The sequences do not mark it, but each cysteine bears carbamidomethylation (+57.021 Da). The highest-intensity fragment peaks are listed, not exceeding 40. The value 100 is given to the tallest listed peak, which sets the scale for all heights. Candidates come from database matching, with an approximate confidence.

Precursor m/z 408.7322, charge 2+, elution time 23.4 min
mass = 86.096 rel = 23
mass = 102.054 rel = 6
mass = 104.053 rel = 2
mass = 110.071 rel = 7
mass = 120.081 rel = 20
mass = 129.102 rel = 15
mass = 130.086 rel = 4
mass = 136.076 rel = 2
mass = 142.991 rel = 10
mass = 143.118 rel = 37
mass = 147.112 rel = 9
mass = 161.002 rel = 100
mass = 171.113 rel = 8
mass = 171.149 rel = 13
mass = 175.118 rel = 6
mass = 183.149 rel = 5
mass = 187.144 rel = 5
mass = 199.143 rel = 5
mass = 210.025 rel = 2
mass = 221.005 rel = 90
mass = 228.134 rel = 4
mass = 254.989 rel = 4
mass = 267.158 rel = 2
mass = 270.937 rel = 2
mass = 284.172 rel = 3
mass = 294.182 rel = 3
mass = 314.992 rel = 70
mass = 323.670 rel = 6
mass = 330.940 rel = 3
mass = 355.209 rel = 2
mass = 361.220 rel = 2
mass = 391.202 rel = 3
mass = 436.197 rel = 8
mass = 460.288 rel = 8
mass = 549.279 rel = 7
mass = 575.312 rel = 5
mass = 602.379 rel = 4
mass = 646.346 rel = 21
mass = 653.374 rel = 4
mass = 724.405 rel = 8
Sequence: GIADVVSR [0.98]
Monoisotopic mass: 815.4501 Da; Precursor error: -0.3 ppm; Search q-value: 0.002
Fragment ions:
86.096 → immonium L/I
143.118 → a2
171.113 → b2
175.118 → y1
361.220 → y3
460.288 → y4
575.312 → y5
646.346 → y6

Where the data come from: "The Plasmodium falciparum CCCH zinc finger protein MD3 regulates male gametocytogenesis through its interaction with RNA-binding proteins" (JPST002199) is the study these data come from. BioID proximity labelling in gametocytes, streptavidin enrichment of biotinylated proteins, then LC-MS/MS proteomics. Enzyme used for proteolysis: trypsin. Fragmented by HCD.